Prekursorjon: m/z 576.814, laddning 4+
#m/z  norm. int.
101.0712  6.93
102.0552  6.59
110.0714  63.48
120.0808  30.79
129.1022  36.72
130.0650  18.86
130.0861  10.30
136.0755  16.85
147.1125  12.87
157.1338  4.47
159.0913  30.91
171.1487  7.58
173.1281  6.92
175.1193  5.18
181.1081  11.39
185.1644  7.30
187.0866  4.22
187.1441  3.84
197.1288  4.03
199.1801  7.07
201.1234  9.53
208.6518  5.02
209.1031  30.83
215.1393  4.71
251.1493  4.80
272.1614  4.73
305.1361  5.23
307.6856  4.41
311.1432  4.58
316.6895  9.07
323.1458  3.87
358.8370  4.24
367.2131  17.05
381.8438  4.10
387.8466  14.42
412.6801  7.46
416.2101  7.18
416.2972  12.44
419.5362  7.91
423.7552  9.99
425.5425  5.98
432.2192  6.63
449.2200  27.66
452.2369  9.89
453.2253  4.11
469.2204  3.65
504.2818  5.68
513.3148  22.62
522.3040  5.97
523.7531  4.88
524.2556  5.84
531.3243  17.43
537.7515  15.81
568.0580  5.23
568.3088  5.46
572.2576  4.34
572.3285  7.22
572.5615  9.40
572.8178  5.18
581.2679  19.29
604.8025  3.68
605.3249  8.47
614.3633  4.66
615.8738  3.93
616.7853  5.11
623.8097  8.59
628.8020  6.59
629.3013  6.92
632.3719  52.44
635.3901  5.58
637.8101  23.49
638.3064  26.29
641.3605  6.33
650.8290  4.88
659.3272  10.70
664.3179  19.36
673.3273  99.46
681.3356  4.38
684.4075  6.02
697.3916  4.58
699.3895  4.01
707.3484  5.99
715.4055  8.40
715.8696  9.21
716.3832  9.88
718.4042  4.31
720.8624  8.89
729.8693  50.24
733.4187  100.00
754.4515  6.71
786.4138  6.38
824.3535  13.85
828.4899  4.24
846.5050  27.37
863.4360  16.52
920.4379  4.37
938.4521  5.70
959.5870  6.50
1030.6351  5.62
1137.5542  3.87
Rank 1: HANEKEDIHSLALLTTDRLK (confidence 99%)
Mods: none | Formula: C99H166N30O33 | Theoretical neutral mass: 2303.2234 Da | Intensity explained: 71% | From protein: Leucine-rich repeat and coiled-coil domain-containing protein 1 (LRRCC1, Q9C099) | Position in protein: 457-476 | Organism: Homo sapiens | Precursor neutral mass: 2303.227 Da | Residues whose order the peaks leave open: H1-A2, E4-D7, R18-L19
Assignments:
m/z 102.06: E immonium
m/z 110.07: H immonium
m/z 129.10: y1-H2O
m/z 130.09: y1-NH3
m/z 147.11: y1
m/z 173.13: internal SL-CO
m/z 181.11: a2
m/z 187.14: internal LT-CO
m/z 197.13: internal LT-H2O
m/z 201.12: internal SL
m/z 208.65: y3++
m/z 209.10: b2
m/z 215.14: internal LT
m/z 251.15: internal IH
m/z 272.16: internal SLA
m/z 305.14: b3-H2O
m/z 307.69: y5-H2O++
m/z 316.69: y5++
m/z 323.15: b3
m/z 358.84: b9+++
m/z 367.21: y6++
m/z 387.85: b10+++
m/z 412.68: b7++
m/z 416.30: y3
m/z 423.76: y7++
m/z 425.54: b11+++
m/z 449.22: b12+++
m/z 469.22: b8++
m/z 513.31: y4-H2O
m/z 531.32: y4
m/z 537.75: b9++
m/z 572.26: b10-H2O++
m/z 572.56: p-NH3++++
m/z 572.82: p-NH3++++ isotope
m/z 581.27: b10++
m/z 614.36: y5-H2O
m/z 615.87: y11++
m/z 628.80: b11-H2O++
m/z 629.30: b11-NH3++
m/z 632.37: y5
m/z 637.81: b11++
m/z 638.31: b11++ isotope
m/z 664.32: b12-H2O++
m/z 673.33: b12++
m/z 684.41: y12++
m/z 715.41: y6-H2O
m/z 720.86: b13-H2O++
m/z 729.87: b13++
m/z 733.42: y6
m/z 786.41: b14++
m/z 824.35: b7
m/z 828.49: y7-H2O
m/z 846.51: y7
m/z 959.59: y8

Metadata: The material is from Homo sapiens. Experimental condition: material: ejaculated spermatozoa. The peptides come from proteins digested with trypsin. Precursors were fragmented using HCD.